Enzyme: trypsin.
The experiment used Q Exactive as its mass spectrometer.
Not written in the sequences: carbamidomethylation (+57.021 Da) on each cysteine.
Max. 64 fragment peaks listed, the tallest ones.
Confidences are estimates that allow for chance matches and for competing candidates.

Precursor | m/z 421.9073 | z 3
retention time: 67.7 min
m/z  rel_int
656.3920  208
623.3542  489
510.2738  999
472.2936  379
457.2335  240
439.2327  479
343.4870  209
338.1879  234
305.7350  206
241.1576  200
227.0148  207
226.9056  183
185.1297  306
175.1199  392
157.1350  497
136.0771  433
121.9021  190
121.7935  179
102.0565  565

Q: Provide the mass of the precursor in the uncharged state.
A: Applying (m/z − 1.00728) × 3 yields 1262.700 Da.

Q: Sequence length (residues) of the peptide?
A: 11 residues long.

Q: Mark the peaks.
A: y4 = 510.2738, Imm-E = 102.0565, a2 = 157.1350, y5 = 623.3542, y3 = 439.2327, Imm-Y = 136.0771, y1 = 175.1199, b2 = 185.1297, internal LDVE = 457.2335, y2 = 338.1879

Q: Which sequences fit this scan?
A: LALDVEIATYR (prob. 99%)

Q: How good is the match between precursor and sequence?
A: Expected m/z 421.9030; deviation +10.3 ppm.

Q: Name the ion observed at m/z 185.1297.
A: At m/z 185.1297: b2, corresponding to the first 2 residues (LA), charge 1+.

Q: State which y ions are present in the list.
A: y1, y2, y3, y4 and y5.